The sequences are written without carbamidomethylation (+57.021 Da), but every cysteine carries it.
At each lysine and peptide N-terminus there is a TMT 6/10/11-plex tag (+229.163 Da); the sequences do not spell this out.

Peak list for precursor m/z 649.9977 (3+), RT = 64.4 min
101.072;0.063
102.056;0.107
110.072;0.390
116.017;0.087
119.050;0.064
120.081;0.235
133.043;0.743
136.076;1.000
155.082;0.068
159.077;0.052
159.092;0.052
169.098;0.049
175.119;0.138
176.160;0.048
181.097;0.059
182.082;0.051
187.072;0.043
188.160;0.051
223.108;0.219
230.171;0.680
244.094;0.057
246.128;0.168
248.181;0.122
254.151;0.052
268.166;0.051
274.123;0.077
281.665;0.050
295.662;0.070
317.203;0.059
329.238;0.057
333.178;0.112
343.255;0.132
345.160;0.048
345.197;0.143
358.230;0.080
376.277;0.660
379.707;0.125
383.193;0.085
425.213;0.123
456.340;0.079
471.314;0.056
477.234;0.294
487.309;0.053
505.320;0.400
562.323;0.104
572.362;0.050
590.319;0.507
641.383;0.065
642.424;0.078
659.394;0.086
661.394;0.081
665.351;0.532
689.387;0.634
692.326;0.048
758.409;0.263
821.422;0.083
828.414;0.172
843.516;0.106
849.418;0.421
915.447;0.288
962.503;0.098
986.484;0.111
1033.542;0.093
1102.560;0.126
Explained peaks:
376.28,y1 +K
505.32,y2 +E
665.35,y3 +C
333.18,y3++
828.41,y4 +Y
915.45,y5 +S
986.48,y6 +A
317.20,b1 +S
477.23,b2 +C
590.32,b3 +L
689.39,b4 +V
849.42,b5 +C
962.50,b6 +L
1033.54,b7 +A
487.31,y2-H2O
1102.56,b8-H2O
562.32,a3
661.39,a4
821.42,a5
159.08,int. AS
246.13,int. CL-CO
274.12,int. CL
345.16,int. CLA
102.06,E immonium
133.04,C(cam) immonium
136.08,Y immonium
230.17,cleaved tag
Assignment: SCLVCLASYCEK (99%)
Modified residues: only the fixed ones | Formula: C77[13C]8H140N18[15N]2O25S3 | Calculated mass: 1946.9670 Da | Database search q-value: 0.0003 | Observed mass: 1946.971 Da | Stretches of unproven order: none

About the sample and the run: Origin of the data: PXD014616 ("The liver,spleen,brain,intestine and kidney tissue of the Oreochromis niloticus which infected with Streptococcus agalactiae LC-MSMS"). The sample originates from Oreochromis niloticus niloticus. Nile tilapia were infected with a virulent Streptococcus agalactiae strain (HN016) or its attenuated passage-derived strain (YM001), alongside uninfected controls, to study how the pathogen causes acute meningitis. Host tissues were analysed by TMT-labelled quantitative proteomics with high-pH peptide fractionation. The peptides result from digestion with trypsin. Fragmentation was carried out by HCD, with Q Exactive as the instrument.